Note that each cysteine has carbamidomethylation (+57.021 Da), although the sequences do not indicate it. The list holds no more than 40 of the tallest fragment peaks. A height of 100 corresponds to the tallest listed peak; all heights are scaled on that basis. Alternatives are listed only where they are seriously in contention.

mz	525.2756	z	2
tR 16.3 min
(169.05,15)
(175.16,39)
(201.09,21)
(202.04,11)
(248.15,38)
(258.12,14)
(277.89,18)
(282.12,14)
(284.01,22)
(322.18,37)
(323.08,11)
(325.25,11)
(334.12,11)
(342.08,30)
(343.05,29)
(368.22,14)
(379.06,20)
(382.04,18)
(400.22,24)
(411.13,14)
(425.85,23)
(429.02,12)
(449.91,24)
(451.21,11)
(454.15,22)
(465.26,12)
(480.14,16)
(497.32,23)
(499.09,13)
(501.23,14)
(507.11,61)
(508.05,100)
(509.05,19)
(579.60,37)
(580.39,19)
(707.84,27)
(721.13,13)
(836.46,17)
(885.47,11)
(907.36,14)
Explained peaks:
* 175.16 = y1
* 322.18 = y2
* 325.25 = b4-H2O
* 454.15 = b5-NH3 or y7^2+
* 579.60 = y4
* 836.46 = y6
* 907.36 = y7
Top candidate: AAAEQEKFR [0.99]
Monoisotopic mass: 1048.5302 Da | Precursor mass error: +6.2 ppm | Share of listed intensity explained: 20% | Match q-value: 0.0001 | Protein's organism: Escherichia coli | Observed mass: 1048.537 Da | Residues whose order the peaks leave open: E4-Q5, E6-K7

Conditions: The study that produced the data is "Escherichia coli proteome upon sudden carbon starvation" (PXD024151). The specimen is from Escherichia coli. Conditions of this sample: material: cells. Digestion protease: trypsin. Acquisition details: instrument LTQ Orbitrap Elite, fragmentation CID. Fragment tolerance: 0.5 m/z.